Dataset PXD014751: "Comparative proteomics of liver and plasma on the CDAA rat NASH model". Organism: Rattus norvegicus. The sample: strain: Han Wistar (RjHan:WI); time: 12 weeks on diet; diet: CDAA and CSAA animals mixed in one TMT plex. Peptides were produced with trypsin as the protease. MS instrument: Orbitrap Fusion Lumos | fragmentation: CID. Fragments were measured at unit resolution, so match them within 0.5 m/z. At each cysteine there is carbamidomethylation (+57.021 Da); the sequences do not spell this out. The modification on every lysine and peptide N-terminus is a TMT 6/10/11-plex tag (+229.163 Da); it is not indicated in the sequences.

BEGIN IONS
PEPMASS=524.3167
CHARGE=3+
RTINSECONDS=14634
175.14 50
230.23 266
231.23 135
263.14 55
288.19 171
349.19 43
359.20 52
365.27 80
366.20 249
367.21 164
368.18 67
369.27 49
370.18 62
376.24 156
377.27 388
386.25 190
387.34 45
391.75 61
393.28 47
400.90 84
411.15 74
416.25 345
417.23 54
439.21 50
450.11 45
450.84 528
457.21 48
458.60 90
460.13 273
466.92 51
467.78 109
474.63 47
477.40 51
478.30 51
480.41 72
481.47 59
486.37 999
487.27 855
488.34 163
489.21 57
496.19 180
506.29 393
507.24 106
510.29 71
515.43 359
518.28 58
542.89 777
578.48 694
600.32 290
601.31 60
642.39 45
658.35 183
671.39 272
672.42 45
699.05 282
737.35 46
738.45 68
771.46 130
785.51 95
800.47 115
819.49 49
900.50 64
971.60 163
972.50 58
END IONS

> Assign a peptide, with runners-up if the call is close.
VSELLEALAQLR, probability 99%

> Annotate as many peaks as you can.
175.14 = y1; 288.19 = y2; 391.75 = y7-H2O(2+); 400.90 = y7(2+); 416.25 = y3 or b2; 450.84 = b6(2+); 457.21 = y8(2+); 477.40 = b7-H2O(2+); 486.37 = b7(2+); 487.27 = y4; 488.34 = y4+i; 542.89 = b8(2+); 578.48 = y10(2+) or b9(2+); 600.32 = y5; 601.31 = y5+i; 642.39 = b10(2+); 658.35 = b4; 671.39 = y6; 672.42 = y6+i; 699.05 = b11(2+); 771.46 = b5; 800.47 = y7; 900.50 = b6; 971.60 = b7; 972.50 = b7+i

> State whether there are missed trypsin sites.
Zero.

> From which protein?
Enoyl Coenzyme A hydratase domain containing 2 (Predicted), isoform CRA_a (Echdc2, A6JYU2), residues 65 to 76.

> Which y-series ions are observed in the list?
y1, y2, y4, y5, y6, y7 and y8.

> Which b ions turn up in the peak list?
b4, b5, b6, b7, b8, b10 and b11.